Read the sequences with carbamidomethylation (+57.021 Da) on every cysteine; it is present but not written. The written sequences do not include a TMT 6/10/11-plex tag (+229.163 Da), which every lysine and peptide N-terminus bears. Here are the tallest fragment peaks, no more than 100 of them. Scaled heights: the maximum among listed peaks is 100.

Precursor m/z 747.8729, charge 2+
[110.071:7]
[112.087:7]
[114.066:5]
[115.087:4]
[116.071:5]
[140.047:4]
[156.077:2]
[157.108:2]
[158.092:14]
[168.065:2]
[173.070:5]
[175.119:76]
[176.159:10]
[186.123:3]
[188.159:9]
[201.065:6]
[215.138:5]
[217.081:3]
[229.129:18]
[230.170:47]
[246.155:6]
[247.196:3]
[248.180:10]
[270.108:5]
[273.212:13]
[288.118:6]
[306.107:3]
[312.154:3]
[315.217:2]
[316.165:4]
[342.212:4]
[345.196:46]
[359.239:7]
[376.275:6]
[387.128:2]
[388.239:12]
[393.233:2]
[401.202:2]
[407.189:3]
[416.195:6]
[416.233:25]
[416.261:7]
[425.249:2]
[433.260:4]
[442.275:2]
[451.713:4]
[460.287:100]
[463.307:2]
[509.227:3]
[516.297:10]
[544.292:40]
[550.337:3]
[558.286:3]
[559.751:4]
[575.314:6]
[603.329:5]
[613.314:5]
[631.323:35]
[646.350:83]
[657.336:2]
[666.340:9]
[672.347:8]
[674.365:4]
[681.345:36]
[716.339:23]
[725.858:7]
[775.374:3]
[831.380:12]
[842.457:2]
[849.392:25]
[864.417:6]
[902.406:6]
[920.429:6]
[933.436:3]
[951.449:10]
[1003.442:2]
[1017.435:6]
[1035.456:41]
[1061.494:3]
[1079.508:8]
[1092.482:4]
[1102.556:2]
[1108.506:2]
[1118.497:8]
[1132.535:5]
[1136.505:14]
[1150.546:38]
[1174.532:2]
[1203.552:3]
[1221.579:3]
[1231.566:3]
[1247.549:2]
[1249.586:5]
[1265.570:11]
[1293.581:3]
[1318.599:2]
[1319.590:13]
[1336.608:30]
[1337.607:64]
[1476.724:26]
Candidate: DAQSW[Dioxidation]ADTLAR, 0.90
Mass error: -0.1 ppm
Matched intensity: 65%
Cleavages seen: 10 of 10
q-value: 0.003
Measured neutral mass: 1493.731 Da
Ion assignments: 460.287 = y4, 646.350 = y6, 175.119 = y1, 230.170 = intact tag, 345.196 = b1, 1035.456 = b7, 544.292 = b3, 1150.546 = y10, 631.323 = b4, 849.392 = b5, 416.233 = b2, 229.129 = y2-NH3, 158.092 = y1-NH3, 1136.505 = b8, 388.239 = a2, 831.380 = b5-H2O, 951.449 = y8, 516.297 = a3, 1118.497 = b8-H2O, 1079.508 = y9, 112.087 = Imm-R-NH3, 359.239 = y3, 864.417 = y7, 288.118 = internal ADT, 575.314 = y5, 246.155 = y2, 920.429 = b6, 1249.586 = b9, 270.108 = internal ADT-H2O, 613.314 = b4-H2O, 603.329 = a4, 215.138 = internal TL, 1132.535 = y10-H2O, 342.212 = y3-NH3, 306.107 = internal SW[Dioxidation], 558.286 = y5-NH3, 217.081 = internal DT, 933.436 = y8-H2O, 1061.494 = y9-H2O, 1231.566 = b9-H2O, 401.202 = internal ADTL, 157.108 = y1-H2O, 442.275 = y4-H2O, 1108.506 = a8

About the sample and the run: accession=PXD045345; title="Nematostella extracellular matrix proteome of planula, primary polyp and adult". Source organism: Nematostella vectensis. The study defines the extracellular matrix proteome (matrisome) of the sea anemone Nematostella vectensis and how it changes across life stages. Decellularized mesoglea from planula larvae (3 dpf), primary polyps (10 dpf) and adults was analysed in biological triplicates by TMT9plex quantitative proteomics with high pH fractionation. Conditions of this sample: material: decellularized mesoglea (extracellular matrix). Enzyme: trypsin. Instrument | Q Exactive.